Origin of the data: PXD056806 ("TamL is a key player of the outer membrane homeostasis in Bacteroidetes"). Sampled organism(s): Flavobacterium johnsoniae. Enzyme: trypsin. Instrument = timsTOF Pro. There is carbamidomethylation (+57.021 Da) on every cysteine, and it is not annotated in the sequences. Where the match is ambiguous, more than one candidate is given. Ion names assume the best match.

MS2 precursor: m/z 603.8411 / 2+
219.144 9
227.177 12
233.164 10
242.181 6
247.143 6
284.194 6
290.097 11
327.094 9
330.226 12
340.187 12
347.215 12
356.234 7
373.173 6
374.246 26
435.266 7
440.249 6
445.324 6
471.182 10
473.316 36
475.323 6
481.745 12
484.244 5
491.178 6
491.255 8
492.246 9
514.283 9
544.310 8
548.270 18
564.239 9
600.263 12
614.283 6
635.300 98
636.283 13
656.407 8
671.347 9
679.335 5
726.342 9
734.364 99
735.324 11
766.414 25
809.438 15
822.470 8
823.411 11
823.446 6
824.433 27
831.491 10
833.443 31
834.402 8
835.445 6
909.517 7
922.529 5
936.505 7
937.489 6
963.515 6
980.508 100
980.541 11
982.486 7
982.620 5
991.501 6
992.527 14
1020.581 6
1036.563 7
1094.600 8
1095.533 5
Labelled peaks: [(548.270, "y5"), (635.300, "y6"), (734.364, "y7"), (833.443, "y8"), (980.508, "y9"), (227.177, "b2"), (374.246, "b3"), (473.316, "b4"), (481.745, "y9-H2O²⁺"), (356.234, "b3-H2O")]
Peptide matches:
1) LLFVVSDSAQK: 99%
Elemental formula: C55H91N13O17
Calculated mass: 1205.6656 Da
Precursor mass error: +1.7 ppm
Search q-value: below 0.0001
Source protein: DUF1800 domain-containing protein (Fjoh_0519, A5FML8)
Species: Flavobacterium johnsoniae
Precursor neutral mass: 1205.668 Da
Residues whose order the peaks leave open: D7-K11